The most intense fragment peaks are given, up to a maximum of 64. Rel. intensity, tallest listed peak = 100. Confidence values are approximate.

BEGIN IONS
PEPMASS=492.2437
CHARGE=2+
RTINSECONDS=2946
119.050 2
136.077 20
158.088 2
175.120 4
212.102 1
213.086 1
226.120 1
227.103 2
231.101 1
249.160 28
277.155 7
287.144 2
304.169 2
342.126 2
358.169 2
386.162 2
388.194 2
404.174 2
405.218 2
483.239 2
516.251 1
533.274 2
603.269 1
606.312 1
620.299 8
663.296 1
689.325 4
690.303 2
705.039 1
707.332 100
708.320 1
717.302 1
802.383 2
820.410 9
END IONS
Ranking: {"YISSQTER": "99%"}
Formula: C41H66N12O16 | Precursor mass error: +0.9 ppm | Intensity explained: 86% | Backbone bonds with an ion: 5 of 7 | Order not shown by the fragments: Q5-E7
Fragment matches: {"imm Y": 136.08, "y1": 175.12, "a2": 249.16, "b2": 277.16, "parent-H2O++": 483.24, "y4-NH3": 516.25, "y4": 533.27, "y5-NH3": 603.27, "y5": 620.30, "b6-NH3": 663.30, "y6-H2O": 689.33, "y6-NH3": 690.30, "y6": 707.33, "y7": 820.41}

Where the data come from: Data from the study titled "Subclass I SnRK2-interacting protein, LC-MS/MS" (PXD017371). The sample was sourced from Arabidopsis thaliana. The sample: material: seedlings, GFP immunoprecipitate; extract: anti-GFP co-immunoprecipitation. Protease used: trypsin. The peptides were measured on TripleTOF 5600.